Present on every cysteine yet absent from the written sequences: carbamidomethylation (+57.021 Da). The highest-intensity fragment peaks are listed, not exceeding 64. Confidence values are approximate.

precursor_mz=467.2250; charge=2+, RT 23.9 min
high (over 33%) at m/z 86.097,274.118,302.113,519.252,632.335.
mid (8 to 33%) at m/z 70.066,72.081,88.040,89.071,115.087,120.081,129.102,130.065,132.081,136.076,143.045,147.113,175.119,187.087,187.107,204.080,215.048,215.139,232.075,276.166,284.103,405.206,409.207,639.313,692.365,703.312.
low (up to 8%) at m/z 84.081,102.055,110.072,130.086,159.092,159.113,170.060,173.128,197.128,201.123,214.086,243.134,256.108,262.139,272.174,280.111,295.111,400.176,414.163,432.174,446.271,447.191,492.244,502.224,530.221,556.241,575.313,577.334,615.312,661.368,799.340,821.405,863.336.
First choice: DWINETR (firm)
PTMs: none | Calculated mass: 932.4352 Da | Error: +0.3 ppm | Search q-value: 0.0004 | Observed mass: 932.435 Da | Order not fixed by the main ion series: D1-W2
Annotation: {"86.097": "imm L/I", "88.040": "a1", "102.055": "imm E", "159.092": "imm W", "175.119": "y1", "274.118": "a2", "276.166": "y2", "284.103": "b2-H2O", "302.113": "b2", "405.206": "y3", "502.224": "y4-NH3", "519.252": "y4", "615.312": "y5-NH3", "632.335": "y5"}
Probably mixed in: ACFM(ox)FDK (2+), giving y1 147.113, b2 232.075, y2 262.139, y3 409.207, y4 556.241, y5 703.312, y6 863.336

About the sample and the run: The specimen is from Nezara viridula. Recorded for this sample: material: salivary glands; sex and stage: mature female; extract: soluble protein extract, trypsin digest. Digest: trypsin. Which instrument? Q Exactive Plus.